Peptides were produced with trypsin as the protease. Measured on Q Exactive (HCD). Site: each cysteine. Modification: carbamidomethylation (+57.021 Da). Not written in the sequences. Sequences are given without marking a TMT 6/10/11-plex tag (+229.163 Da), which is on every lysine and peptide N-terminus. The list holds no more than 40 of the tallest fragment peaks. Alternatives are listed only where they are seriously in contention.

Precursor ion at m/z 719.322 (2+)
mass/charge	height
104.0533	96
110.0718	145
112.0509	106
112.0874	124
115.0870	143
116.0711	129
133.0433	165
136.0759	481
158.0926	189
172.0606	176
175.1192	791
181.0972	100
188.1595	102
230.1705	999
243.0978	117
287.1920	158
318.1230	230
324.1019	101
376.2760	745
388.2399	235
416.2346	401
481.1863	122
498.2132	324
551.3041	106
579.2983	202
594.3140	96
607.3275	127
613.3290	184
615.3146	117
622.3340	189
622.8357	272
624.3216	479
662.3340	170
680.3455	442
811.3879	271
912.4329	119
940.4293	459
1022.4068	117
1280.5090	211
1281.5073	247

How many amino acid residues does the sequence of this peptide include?
It has 9 residues.

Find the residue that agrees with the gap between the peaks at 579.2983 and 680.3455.
Gap 101.0472: threonine (T), residue mass 101.0477.

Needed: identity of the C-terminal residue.
The residue is arginine (R).

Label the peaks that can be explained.
104.05: immonium M, 112.09: immonium R-NH3, 133.04: immonium C(cam), 136.08: immonium Y, 158.09: y1-NH3, 175.12: y1, 230.17: whole tag, 287.19: b1, 318.12: y2-NH3, 324.10: internal-YC, 388.24: a2, 416.23: b2, 481.19: y3-NH3, 498.21: y3, 551.30: a3, 579.30: b3, 662.33: b4-H2O, 680.35: b4, 811.39: b5, 912.43: a6, 940.43: b6, 1022.41: y7

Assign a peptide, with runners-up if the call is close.
GEYTMEYCR
ID confidence: 0.99

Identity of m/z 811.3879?
m/z 811.3879 is assigned as b5, that is, the first 5 residues (GEYTM), charge 1+.

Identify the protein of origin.
Elongation factor G, mitochondrial (Gfm1, Q8K0D5), residues 711 to 719.

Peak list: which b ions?
b1, b2, b3, b4, b5 and b6.

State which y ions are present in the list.
y1, y3 and y7.